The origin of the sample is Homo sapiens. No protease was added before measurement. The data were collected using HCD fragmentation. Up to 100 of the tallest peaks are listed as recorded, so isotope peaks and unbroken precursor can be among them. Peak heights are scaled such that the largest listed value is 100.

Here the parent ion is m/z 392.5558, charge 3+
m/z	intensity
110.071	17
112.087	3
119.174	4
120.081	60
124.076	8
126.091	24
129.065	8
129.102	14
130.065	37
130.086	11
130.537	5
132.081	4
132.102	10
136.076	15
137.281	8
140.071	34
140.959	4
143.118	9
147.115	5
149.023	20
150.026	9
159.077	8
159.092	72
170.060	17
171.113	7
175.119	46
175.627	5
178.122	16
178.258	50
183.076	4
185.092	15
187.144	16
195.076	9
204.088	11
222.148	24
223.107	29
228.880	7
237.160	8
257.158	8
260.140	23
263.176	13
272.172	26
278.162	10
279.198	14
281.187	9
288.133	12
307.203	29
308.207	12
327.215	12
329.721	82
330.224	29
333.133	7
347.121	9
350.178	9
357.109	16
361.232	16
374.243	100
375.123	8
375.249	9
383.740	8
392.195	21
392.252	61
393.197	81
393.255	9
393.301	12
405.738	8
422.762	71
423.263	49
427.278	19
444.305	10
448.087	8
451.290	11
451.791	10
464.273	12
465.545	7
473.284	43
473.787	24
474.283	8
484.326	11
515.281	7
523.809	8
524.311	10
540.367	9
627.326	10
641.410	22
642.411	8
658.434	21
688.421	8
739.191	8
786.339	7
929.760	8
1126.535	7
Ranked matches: {"ETTWTILRR": "99%"}
Molecular formula: C52H86N16O15 | Calculated mass: 1174.6459 Da | Precursor mass error: -0.2 ppm | Share of listed intensity explained: 31% | Bond coverage: 7 of 8 | Neutral mass: 1174.646 Da | Residues whose order the peaks leave open: L7-R8
Fragment matches:
112.087 Imm-R-NH3
159.092 Imm-W
175.119 y1
279.198 y4^2
329.721 y5^2
330.224 y5^2+i
422.762 y6^2
423.263 y6^2+i
427.278 y3-NH3
444.305 y3
473.284 y7^2
473.787 y7^2+i
484.326 TILR internal
523.809 y8^2
540.367 y4-NH3
641.410 y5-NH3
642.411 y5-NH3+i
658.434 y5